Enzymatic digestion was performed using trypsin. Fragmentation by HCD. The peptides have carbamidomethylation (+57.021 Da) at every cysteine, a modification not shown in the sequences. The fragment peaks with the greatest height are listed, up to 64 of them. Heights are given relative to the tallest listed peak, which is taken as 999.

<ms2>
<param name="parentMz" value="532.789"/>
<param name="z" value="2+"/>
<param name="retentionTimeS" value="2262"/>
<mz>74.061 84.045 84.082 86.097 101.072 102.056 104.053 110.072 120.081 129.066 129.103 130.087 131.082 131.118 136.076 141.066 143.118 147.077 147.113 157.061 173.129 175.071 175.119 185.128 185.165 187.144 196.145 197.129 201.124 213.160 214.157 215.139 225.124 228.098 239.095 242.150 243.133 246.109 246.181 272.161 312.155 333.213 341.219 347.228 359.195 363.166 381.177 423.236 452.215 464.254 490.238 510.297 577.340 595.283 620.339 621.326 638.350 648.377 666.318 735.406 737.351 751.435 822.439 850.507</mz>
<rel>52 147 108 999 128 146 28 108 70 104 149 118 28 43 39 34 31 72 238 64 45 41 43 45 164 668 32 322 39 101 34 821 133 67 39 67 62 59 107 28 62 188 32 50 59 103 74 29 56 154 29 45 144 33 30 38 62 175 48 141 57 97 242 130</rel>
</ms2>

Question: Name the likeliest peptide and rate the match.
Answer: ELSSALMSVK (very strong)

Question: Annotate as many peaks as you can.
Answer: imm(L/I) at 86.10; a2 at 215.14; y8 at 822.44; y1 at 147.11; y3 at 333.21; y6 at 648.38; y4 at 464.25; y1-H2O at 129.10; imm(E-H2O) at 84.05; a1 at 102.06; y5 at 577.34; y7 at 735.41; b2-H2O at 225.12; y1-NH3 at 130.09; imm(K-NH3) at 84.08; y2 at 246.18; internal SS-CO at 147.08; internal SSA-H2O at 228.10; internal SS-H2O at 157.06; b3-H2O at 312.16; b2 at 243.13; internal LSSA at 359.20; internal SSA at 246.11; internal AL at 185.13; internal LS-CO at 173.13; internal SS at 175.07; internal LS at 201.12; imm(M) at 104.05; internal SAL at 272.16
Likely also present: TLVIQYTVK (2+, m/z 532.82): y3 at 347.23; y5 at 638.35; y6 at 751.44; y7 at 850.51